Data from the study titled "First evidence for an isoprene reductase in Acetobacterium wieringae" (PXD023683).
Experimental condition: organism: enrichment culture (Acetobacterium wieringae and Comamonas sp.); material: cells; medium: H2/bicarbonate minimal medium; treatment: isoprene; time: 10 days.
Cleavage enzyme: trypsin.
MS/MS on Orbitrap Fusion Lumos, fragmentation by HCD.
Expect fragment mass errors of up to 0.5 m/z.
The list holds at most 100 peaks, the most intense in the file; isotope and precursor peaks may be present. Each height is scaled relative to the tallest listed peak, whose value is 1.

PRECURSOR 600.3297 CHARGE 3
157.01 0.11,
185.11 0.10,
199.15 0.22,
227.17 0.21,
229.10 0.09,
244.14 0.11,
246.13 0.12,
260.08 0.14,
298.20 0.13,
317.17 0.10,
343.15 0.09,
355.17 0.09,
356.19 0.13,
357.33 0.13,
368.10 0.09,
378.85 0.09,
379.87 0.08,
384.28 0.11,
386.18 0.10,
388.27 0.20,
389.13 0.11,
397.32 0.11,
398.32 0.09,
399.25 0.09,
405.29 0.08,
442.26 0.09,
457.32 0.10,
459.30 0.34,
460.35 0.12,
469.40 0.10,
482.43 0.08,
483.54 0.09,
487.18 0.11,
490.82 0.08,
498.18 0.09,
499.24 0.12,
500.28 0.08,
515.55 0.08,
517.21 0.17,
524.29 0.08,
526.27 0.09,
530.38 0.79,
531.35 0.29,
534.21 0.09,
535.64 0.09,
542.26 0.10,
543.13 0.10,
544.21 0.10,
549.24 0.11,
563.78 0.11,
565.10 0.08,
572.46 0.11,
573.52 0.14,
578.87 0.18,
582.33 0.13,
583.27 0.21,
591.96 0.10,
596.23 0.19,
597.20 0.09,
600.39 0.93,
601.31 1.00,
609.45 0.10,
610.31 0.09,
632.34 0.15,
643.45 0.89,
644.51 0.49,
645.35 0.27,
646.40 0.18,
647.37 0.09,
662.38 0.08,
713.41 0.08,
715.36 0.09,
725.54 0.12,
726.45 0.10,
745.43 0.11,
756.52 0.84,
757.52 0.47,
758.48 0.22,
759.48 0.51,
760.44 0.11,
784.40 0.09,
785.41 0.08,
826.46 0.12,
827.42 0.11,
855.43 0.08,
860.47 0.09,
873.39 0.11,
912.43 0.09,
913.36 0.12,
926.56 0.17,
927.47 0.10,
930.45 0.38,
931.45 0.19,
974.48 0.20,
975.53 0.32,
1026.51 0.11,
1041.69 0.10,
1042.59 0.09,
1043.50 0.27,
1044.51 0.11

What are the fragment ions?
260.08 -> b2 or y2; 317.17 -> y3; 378.85 -> y8^2; 388.27 -> y4; 442.26 -> y5-17; 459.30 -> y5; 460.35 -> y5 isotope; 499.24 -> b4-18; 517.21 -> b4; 530.38 -> y6; 531.35 -> y6 isotope; 578.87 -> b10^2; 643.45 -> y7; 644.51 -> y7 isotope; 756.52 -> y8; 757.52 -> y8 isotope; 855.43 -> b7-18; 873.39 -> b7; 926.56 -> y10; 927.47 -> y10 isotope; 930.45 -> b8; 931.45 -> b8 isotope; 1041.69 -> y11; 1043.50 -> b9; 1044.51 -> b9 isotope

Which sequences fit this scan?
MQEQQLDGIILAAAGLK
Estimated probability: 99%

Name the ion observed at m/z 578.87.
Assignment for m/z 578.87: b10^2, i.e. the first 10 residues (MQEQQLDGII), charge 2+.

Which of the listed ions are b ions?
b4, b7, b8, b9 and b10.

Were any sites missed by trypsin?
None.

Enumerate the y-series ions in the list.
y3, y4, y5, y6, y7, y8, y10 and y11.